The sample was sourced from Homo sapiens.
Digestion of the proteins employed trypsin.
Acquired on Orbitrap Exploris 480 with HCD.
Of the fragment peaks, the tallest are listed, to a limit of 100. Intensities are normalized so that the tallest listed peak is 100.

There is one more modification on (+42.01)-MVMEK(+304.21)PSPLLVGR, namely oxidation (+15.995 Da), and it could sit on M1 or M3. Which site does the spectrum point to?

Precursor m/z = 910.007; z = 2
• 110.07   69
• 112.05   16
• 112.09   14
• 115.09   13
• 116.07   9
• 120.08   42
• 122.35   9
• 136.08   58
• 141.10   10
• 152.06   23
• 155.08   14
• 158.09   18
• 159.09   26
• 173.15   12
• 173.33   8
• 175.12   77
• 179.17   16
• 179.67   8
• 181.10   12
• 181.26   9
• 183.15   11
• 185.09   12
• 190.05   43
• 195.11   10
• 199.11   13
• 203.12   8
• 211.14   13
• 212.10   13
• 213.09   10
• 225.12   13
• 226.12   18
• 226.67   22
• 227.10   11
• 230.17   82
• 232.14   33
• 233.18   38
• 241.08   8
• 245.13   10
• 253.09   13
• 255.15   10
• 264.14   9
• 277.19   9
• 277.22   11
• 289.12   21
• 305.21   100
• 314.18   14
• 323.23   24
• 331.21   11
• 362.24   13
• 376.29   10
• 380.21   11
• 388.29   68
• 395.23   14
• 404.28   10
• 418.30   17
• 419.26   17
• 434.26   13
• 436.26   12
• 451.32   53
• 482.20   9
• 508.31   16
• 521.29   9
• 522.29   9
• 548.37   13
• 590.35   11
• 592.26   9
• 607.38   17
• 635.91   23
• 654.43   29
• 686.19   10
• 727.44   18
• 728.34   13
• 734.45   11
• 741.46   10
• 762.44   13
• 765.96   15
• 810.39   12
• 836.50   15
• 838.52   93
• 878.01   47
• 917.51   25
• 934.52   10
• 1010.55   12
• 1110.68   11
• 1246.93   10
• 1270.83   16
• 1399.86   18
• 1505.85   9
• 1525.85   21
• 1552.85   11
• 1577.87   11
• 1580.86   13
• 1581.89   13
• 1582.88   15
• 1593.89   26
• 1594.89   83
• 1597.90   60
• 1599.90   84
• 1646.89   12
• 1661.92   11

M1 carries the modification: (+42.01)-M(+15.99)VMEK(+304.21)PSPLLVGR. What is seen for b1 at 190.05, b2 at 289.12 and y11²⁺ at 765.96 fits M1 and does not fit M3.

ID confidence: confident, 99%
Fragment ions: 305.21 -> intact tag; 838.52 -> y8; 175.12 -> y1; 878.01 -> precursor-CH4SO²⁺; 190.05 -> b1; 232.14 -> y2; 654.43 -> y6; 917.51 -> b5-CH4SO; 635.91 -> y9²⁺; 289.12 -> b2; 158.09 -> y1-NH3; 1399.86 -> y10; 607.38 -> int. PSPLLV; 508.31 -> int. PSPLL; 1270.83 -> y9; 765.96 -> y11²⁺; 395.23 -> int. PSPL; 112.09 -> Imm-R-NH3; 314.18 -> y3-NH3; 225.12 -> b2-CH4SO; 331.21 -> y3; 741.46 -> y7